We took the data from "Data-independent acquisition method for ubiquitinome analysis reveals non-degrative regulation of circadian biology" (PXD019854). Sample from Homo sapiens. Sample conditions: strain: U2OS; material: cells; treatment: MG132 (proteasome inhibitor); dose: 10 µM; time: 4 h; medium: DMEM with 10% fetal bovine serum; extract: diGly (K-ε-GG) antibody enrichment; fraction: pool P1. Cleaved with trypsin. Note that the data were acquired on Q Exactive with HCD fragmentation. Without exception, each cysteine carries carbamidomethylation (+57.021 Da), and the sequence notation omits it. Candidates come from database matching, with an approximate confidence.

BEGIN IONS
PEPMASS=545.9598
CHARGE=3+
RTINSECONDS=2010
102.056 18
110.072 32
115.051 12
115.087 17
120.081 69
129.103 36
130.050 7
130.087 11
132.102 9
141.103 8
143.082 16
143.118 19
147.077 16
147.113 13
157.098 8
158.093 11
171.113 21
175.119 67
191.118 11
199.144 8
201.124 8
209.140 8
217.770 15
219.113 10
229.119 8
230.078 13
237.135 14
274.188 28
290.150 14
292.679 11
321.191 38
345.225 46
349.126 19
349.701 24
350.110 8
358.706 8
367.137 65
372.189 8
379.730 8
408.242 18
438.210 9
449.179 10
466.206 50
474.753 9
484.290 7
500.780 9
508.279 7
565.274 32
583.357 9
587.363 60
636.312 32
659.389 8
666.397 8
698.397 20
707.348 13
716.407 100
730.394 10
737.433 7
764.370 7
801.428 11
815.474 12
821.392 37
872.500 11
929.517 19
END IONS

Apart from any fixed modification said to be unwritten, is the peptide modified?
Yes. Modification entry: a diglycine remnant of ubiquitin on K12.

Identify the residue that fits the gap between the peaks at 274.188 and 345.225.
The peaks are 71.037 apart, matching alanine (A) with residue mass 71.037.

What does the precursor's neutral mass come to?
M = (m/z − 1.00728) × 3 = 1634.858 Da.

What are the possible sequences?
DNHVVAAGGVEK[GG]AVR
ID confidence: 99%

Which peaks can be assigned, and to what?
102.056 -> immonium E, 110.072 -> immonium H, 115.051 -> internal GG, 129.103 -> internal GV-CO, 143.118 -> internal VA-CO, 157.098 -> internal GV, 158.093 -> y1-NH3, 171.113 -> internal VA, 175.119 -> y1, 199.144 -> internal VV, 201.124 -> internal VE-CO, 209.140 -> internal HV-CO, 229.119 -> internal VE, 230.078 -> b2, 237.135 -> internal HV, 274.188 -> y2, 345.225 -> y3, 349.126 -> b3-H2O, 349.701 -> y5-H2O²⁺, 350.110 -> b3-NH3, 358.706 -> y5²⁺, 367.137 -> b3, 372.189 -> internal EK[GG], 408.242 -> y6²⁺, 438.210 -> a4, 449.179 -> b4-NH3, 466.206 -> b4, 500.780 -> y9²⁺, 565.274 -> b5, 587.363 -> y4, 636.312 -> b6, 698.397 -> y5-H2O, 707.348 -> b7, 716.407 -> y5, 764.370 -> b8, 815.474 -> y6, 821.392 -> b9, 872.500 -> y7, 929.517 -> y8
Likely also present: AAFAM[Oxidation]VTHVK [z=2] - 143.082 -> b2, 147.113 -> y1, 290.150 -> b3, 484.290 -> y4, 583.357 -> y5, 730.394 -> y6, 801.428 -> y7